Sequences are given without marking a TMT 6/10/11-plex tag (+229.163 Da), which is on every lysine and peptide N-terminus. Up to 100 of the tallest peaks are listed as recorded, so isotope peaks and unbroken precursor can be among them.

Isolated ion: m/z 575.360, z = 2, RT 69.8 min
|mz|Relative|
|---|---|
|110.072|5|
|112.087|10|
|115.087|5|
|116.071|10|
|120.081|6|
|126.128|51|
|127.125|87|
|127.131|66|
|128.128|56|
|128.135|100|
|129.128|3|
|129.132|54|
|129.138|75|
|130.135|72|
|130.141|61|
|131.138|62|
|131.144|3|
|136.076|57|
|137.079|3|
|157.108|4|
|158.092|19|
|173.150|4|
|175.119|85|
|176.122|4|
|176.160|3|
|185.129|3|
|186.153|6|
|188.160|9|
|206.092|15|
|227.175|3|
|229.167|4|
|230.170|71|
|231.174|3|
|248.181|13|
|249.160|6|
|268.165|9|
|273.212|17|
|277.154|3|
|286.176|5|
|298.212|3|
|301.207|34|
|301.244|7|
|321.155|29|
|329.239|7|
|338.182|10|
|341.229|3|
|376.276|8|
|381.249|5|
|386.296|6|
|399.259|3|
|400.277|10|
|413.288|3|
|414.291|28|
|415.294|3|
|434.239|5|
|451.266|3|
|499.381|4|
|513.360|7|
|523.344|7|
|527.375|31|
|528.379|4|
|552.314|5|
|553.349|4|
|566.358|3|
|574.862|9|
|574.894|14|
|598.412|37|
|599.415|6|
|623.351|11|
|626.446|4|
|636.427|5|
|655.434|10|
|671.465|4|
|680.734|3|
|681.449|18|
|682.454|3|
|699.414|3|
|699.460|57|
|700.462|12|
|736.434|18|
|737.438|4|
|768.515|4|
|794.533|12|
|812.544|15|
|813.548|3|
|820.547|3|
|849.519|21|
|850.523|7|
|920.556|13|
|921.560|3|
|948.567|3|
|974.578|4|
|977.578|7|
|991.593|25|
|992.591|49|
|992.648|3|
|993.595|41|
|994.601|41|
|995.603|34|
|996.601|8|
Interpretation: ALLATLYR (99%)
Formula: C51[13C]4H93N12[15N]O13 | Explained intensity: 77% | Bonds covered: 7 of 7 | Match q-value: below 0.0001 | Organism: Equus caballus | Measured neutral mass: 1148.705 Da
Assigned peaks:
- R-NH3 immonium, 112.087
- reporter, 126.128
- reporter, 127.125
- reporter, 127.131
- reporter, 128.128
- reporter, 128.135
- reporter, 129.128
- reporter, 129.132
- reporter, 129.138
- reporter, 130.135
- reporter, 130.141
- reporter, 131.138
- reporter, 131.144
- Y immonium, 136.076
- Y immonium M+1, 137.079
- y(1)-H2O, 157.108
- y(1)-NH3, 158.092
- y(1), 175.119
- y(1) M+1, 176.122
- internal LA, 185.129
- internal LL, 227.175
- cleaved tag, 230.170
- cleaved tag M+1, 231.174
- internal LY-CO, 249.160
- internal LAT-H2O, 268.165
- a(1), 273.212
- internal LY, 277.154
- internal LAT, 286.176
- internal LLA, 298.212
- b(1), 301.207
- y(2)-NH3, 321.155
- y(2), 338.182
- a(2), 386.296
- internal LLAT, 399.259
- b(2), 414.291
- b(2) M+1, 415.294
- y(3)-NH3, 434.239
- y(3), 451.266
- a(3), 499.381
- b(3), 527.375
- b(3) M+1, 528.379
- y(4), 552.314
- precursor-H2O 2+, 566.358
- b(4), 598.412
- b(4) M+1, 599.415
- y(5), 623.351
- a(5), 671.465
- b(5)-H2O, 681.449
- b(5)-H2O M+1, 682.454
- b(5), 699.460
- b(5) M+1, 700.462
- y(6), 736.434
- y(6) M+1, 737.438
- b(6)-H2O, 794.533
- b(6), 812.544
- b(6) M+1, 813.548
- y(7), 849.519
- y(7) M+1, 850.523

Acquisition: The sample originates from Equus caballus. The digesting enzyme was trypsin. The spectra were recorded on Q Exactive HF.